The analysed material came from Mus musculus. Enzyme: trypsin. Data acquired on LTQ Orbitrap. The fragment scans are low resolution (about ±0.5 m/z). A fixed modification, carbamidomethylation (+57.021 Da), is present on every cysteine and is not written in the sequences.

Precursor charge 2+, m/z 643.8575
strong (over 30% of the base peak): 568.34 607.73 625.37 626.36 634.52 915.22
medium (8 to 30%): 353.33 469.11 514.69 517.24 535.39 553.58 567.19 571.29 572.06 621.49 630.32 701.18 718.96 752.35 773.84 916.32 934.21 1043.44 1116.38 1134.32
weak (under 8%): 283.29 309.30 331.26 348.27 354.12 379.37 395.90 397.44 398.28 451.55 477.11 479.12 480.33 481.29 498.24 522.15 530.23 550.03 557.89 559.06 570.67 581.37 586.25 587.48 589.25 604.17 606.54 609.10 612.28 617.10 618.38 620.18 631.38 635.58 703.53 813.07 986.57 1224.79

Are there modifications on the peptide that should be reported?
Yes. Present: a heavy SILAC label on K13.

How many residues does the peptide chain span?
Residue count: 13.

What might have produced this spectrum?
ATAGAYIASQTVK[Label:13C(6)] (secure)

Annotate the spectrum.
353.33 (y(3)); 481.29 (y(4)); 568.34 (y(5)); 752.35 (y(7)); 915.22 (y(8)); 986.57 (y(9)); 1043.44 (y(10)); 522.15 (y(10)^2); 557.89 (y(11)^2); 934.21 (b(10)); 1134.32 (b(12)); 517.24 (b(6)-18); 630.32 (b(7)-18); 701.18 (b(8)-18); 1116.38 (b(12)-18); 620.18 (a(7)); 634.52 (parent-18^2); 631.38 (b(7)-18+i)

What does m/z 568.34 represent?
The ion y(5) gives the peak at m/z 568.34; it corresponds to the last 5 residues (SQTVK), charge 1+.

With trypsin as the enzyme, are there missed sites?
No site was missed.

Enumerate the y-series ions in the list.
y3, y4, y5, y7, y8, y9, y10 and y11.

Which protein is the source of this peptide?
Proteasome subunit beta type-5 (Psmb5, O55234), residues 79 to 91.